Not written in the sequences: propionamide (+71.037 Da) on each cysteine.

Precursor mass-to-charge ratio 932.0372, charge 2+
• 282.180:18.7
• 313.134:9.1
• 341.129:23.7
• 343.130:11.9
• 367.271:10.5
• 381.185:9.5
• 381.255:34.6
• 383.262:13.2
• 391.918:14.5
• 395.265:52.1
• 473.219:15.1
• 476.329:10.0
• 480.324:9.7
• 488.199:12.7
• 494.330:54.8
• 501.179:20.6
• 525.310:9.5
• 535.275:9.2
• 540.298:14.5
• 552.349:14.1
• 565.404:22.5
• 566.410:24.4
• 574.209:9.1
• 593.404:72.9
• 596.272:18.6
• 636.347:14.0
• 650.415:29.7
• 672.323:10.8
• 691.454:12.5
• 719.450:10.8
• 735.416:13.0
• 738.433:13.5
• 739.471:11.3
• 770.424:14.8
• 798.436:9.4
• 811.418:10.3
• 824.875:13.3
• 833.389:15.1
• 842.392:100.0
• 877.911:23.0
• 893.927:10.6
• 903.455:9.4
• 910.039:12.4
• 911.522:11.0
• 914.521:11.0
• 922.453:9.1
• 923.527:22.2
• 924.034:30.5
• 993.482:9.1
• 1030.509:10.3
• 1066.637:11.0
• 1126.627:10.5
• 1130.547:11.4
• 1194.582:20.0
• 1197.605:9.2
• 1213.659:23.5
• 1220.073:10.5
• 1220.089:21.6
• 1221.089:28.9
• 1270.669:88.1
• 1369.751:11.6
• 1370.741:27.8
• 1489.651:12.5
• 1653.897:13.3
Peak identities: 282.180 (int PLA), 367.271 (a(4)), 383.262 (int LAVV), 395.265 (b(4)), 476.329 (b(5)-H2O), 494.330 (b(5)), 565.404 (a(6)), 593.404 (b(6)), 650.415 (b(7)), 719.450 (b(8)-H2O), 770.424 (y(15)^2), 798.436 (y(7)), 911.522 (y(8)), 923.527 (precursor-NH3^2), 924.034 (precursor-NH3^2 isotope), 1126.627 (y(10)), 1213.659 (y(11)), 1270.669 (y(12)), 1369.751 (y(13))
Proposed peptides: {"LPLAVVGSNTIIEVN[-17.0265]GKR": 0.35}

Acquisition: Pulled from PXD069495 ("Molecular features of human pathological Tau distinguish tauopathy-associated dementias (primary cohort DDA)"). Taxon: Homo sapiens. Conditions of this sample: material: cerebral cortex; clinical group: chronic traumatic encephalopathy; extract: sarkosyl-insoluble fraction. The peptides result from digestion with trypsin. Instrument = timsTOF Pro.